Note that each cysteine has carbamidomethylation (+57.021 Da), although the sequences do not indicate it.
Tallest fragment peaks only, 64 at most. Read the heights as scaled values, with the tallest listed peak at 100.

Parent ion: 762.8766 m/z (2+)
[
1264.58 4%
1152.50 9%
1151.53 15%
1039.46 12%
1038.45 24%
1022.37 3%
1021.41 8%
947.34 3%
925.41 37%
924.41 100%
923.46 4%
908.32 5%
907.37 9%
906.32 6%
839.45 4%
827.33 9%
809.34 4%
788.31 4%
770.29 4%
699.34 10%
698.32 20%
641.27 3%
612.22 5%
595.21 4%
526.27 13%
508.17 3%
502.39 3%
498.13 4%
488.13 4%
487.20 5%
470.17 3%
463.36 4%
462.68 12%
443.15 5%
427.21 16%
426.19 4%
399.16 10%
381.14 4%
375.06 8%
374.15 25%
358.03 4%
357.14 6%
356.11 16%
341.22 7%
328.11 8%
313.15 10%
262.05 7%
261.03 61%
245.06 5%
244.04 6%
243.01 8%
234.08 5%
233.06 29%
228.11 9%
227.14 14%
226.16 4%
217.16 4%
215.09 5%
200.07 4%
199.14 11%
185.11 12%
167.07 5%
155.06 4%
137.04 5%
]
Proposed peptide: EMILNPEGDVNSAK(+8)
Match confidence: confident, 99%
Runners-up: none in contention
Calculated monoisotopic mass: 1523.7381 Da
Error: +0.4 ppm
Protein's organism: Homo sapiens
Measured neutral mass: 1523.739 Da
Peak labels:
y9: 924.41
b2: 261.03
y9 isotope: 925.41
a2: 233.06
b3: 374.15
y10: 1038.45
b6 or y7: 698.32
y4: 427.21
b3-H2O: 356.11
y11: 1151.53
y5: 526.27
y9++: 462.68
y10 isotope: 1039.46
y3: 313.15
y8 or b7: 827.33
y9-NH3: 907.37
y11 isotope: 1152.50
b3 isotope: 375.06
y10-NH3: 1021.41
b2-H2O: 243.01
y9-H2O: 906.32
y9-NH3 isotope: 908.32
y1-H2O: 137.04
b4: 487.20
y2: 226.16
y12: 1264.58
y1: 155.06
y6: 641.27
y10-NH3 isotope: 1022.37
b4-NH3: 470.17
y5-H2O: 508.17

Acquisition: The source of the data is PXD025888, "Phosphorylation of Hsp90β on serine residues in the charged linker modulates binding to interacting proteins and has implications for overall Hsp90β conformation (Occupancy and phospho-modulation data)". Biological source: Homo sapiens. Note that the instrument was Orbitrap Fusion. MS2 resolution: low (0.5 m/z tolerance).